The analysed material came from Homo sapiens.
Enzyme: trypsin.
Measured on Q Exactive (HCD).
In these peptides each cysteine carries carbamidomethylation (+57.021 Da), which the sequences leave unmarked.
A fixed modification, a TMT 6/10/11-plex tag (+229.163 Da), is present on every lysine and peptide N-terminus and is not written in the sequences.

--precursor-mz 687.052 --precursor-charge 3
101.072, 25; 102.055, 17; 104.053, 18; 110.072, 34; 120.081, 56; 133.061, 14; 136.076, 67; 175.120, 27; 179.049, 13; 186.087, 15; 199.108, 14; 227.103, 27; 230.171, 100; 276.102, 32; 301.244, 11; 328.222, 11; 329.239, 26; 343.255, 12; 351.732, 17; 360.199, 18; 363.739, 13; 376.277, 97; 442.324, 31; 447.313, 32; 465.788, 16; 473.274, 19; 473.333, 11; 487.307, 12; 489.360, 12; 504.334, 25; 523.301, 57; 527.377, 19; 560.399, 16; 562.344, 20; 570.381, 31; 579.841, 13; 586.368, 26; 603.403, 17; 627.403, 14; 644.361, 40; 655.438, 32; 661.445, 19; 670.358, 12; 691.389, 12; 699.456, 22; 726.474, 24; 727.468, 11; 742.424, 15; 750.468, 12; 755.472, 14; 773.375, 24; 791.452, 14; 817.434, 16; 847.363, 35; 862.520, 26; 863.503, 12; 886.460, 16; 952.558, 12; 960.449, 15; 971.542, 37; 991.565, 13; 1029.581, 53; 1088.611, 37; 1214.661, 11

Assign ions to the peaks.
y1 175.120
y3 360.199
y5 586.368
y6 699.456
y7 862.520
y8 991.565
y9 1088.611
b1 329.239
b2 442.324
b3 570.381
b4 627.403
b5 755.472
b7 971.542
a1 301.244
a5 727.468
imm Q 101.072
imm E 102.055
imm Y 136.076
cleaved tag 230.171

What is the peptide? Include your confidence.
VIQGQTDPEYLLLGQR
ID confidence: confident, 99%
Close rivals: none close